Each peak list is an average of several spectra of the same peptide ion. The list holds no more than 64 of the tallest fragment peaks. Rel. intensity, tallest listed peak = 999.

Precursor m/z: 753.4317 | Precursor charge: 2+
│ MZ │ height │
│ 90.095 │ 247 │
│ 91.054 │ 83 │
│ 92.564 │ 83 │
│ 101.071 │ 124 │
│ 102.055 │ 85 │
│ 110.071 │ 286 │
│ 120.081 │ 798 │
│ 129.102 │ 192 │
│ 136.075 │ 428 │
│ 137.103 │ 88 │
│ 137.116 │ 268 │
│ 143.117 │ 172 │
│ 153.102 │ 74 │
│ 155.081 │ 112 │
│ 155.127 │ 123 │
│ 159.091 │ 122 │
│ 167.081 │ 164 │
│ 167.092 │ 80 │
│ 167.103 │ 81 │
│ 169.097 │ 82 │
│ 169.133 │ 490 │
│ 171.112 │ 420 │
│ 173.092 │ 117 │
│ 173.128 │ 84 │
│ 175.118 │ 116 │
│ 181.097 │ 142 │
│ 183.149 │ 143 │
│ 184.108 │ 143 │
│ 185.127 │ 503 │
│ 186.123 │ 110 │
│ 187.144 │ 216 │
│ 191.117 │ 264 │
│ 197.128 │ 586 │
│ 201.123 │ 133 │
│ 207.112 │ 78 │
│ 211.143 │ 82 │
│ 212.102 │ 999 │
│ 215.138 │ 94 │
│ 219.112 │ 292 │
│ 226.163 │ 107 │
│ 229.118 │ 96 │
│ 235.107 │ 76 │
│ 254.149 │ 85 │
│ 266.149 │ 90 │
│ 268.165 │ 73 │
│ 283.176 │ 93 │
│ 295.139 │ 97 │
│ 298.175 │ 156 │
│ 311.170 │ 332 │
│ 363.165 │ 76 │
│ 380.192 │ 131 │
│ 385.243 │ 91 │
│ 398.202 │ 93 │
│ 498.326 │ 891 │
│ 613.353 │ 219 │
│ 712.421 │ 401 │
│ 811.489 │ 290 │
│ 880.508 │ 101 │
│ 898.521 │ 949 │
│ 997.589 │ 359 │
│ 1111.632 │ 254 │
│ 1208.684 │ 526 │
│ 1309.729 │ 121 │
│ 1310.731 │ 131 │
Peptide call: VPTPNVSVVDLTVR(+10), 0.99
PTMs: a heavy SILAC label on R14 | Monoisotopic mass: 1504.8489 Da | Bonds covered: 11 of 13
Fragment assignments:
- 212.10: int PN
- 898.52: y_8
- 498.33: y_4
- 197.13: b_2
- 1208.68: y_11
- 185.13: y_1
- 169.13: a_2
- 712.42: y_6
- 997.59: y_9
- 311.17: int PNV
- 811.49: y_7
- 1111.63: y_10
- 613.35: y_5
- 187.14: int LT-28
- 298.18: b_3
- 184.11: int PN-28
- 201.12: int TV
- 1310.73: y_12 M+1
- 1309.73: y_12
- 880.51: y_8-18
- 229.12: int DL
- 215.14: int LT
- 398.20: int PNVS
- 385.24: y_3
- 173.13: int TV-28

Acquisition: The sample originates from Escherichia coli. The spectra were recorded with HCD fragmentation.